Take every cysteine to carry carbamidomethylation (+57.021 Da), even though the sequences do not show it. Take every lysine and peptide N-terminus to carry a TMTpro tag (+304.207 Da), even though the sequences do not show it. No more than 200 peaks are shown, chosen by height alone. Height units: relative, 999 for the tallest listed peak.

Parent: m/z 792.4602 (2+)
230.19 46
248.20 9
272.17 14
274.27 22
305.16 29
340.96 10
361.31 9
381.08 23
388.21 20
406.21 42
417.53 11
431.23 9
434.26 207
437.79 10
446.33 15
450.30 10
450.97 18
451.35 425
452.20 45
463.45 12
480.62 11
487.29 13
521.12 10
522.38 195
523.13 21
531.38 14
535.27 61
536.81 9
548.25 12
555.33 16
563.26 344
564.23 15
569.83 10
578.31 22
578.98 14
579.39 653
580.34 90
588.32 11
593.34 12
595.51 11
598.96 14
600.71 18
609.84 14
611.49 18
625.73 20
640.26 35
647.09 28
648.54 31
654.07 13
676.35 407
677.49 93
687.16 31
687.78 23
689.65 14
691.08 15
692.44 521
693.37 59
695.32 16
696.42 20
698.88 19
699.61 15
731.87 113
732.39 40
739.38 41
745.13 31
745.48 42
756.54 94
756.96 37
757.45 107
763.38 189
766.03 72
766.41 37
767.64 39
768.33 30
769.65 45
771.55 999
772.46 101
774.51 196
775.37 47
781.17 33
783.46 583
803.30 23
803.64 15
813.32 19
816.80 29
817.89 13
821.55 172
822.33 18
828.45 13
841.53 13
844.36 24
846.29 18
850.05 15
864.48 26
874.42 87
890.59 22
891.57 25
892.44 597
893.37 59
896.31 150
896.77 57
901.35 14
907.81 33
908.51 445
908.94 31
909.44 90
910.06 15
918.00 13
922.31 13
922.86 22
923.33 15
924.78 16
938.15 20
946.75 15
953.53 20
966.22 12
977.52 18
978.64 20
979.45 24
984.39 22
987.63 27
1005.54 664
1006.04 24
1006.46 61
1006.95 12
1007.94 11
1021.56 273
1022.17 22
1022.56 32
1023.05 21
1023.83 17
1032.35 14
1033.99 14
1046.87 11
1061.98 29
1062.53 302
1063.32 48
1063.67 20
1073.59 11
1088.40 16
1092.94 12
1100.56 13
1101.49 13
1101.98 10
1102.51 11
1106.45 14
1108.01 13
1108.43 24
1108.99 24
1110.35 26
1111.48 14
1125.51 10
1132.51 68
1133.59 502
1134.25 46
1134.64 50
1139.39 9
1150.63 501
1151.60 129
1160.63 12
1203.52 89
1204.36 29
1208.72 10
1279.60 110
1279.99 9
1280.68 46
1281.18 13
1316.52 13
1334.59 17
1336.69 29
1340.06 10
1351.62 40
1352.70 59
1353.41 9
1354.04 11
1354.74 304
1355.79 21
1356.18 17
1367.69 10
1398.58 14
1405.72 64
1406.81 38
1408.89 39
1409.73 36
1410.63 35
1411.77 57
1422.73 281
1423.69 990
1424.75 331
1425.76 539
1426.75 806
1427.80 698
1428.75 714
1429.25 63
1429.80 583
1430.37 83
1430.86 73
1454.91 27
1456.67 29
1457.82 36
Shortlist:
#1 EELSELGAK - 99%
PTMs: only the fixed ones; Monoisotopic mass: 1582.9063 Da; Precursor mass error: -0.3 ppm; Backbone bonds with an ion: 8 of 8; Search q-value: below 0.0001; Protein's organism: Streptomyces formicae; Order not fixed by the main ion series: none
Fragment matches:
1005.54 b6
579.39 y3
892.44 b5
783.46 p-H2O(2+)
692.44 y4
1133.59 b8
1150.63 y8
908.51 y6
451.35 y1
676.35 b3
563.26 b2
1062.53 b7
1021.56 y7
434.26 b1
522.38 y2
763.38 b4
821.55 y5
1151.60 y8 M+1
677.49 b3 M+1
580.34 y3 M+1
874.42 b5-H2O
535.27 a2
693.37 y4 M+1
893.37 b5 M+1
452.20 y1 M+1
406.21 a1
745.48 b4-H2O
864.48 a5
891.57 y6-NH3
890.59 y6-H2O
564.23 b2 M+1

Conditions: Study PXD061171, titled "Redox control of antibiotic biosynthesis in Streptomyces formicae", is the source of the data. Sample species: Streptomyces formicae. Conditions of this sample: material: whole-cell biomass; medium: SFM agar; time: 5 days growth. The peptides come from proteins digested with trypsin. These are CID spectra acquired on Orbitrap Eclipse. Fragments were measured at unit resolution, so match them within 0.5 m/z.